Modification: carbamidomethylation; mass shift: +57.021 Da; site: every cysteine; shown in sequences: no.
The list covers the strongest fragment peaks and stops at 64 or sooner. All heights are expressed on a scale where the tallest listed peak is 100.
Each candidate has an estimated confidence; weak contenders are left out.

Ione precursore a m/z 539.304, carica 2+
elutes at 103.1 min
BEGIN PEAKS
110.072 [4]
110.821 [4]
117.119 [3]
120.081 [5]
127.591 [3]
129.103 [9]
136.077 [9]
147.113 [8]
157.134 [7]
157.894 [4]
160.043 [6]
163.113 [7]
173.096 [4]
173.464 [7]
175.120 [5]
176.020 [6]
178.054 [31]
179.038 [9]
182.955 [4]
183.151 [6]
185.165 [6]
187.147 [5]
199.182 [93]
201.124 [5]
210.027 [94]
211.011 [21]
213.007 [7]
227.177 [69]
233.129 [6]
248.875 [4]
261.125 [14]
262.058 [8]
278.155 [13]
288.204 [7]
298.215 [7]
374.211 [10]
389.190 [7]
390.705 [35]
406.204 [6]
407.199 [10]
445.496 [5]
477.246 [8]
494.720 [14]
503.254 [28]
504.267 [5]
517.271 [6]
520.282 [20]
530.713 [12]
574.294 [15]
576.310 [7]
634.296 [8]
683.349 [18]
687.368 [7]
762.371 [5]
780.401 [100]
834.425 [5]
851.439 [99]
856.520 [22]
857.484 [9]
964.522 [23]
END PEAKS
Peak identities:
* 147.113 = y1 +K
* 278.155 = y2 +M
* 407.199 = y3 +E
* 520.282 = y4 +L
* 683.349 = y5 +Y
* 780.401 = y6 +P
* 390.705 = y6 2+
* 851.439 = y7 +A
* 964.522 = y8 +L
* 227.177 = b2 +IL
* 298.215 = b3 +A
* 129.103 = y1-H2O
* 261.125 = y2-NH3
* 389.190 = y3-H2O
* 503.254 = y4-NH3
* 199.182 = a2
* 374.211 = internal-PYL
* 634.296 = internal-PYLEM
* 136.077 = immonium Y
Candidate peptides: {"ILAPYLEMK": "99%"}
Formula: C51H84N10O13S; Calculated mass: 1076.5940 Da; Bond coverage: 8 of 8; Species: Homo sapiens; Neutral mass: 1076.593 Da

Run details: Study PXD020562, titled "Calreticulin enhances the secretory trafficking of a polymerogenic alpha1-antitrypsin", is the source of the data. The biological material was derived from Homo sapiens. Sample conditions: strain: Huh7.5; material: hepatoma cells; treatment: transfected with eYFP-ATZ; extract: GFP-Trap pull-down of eYFP-ATZ. The proteins underwent trypsin digestion. Fragmentation: HCD.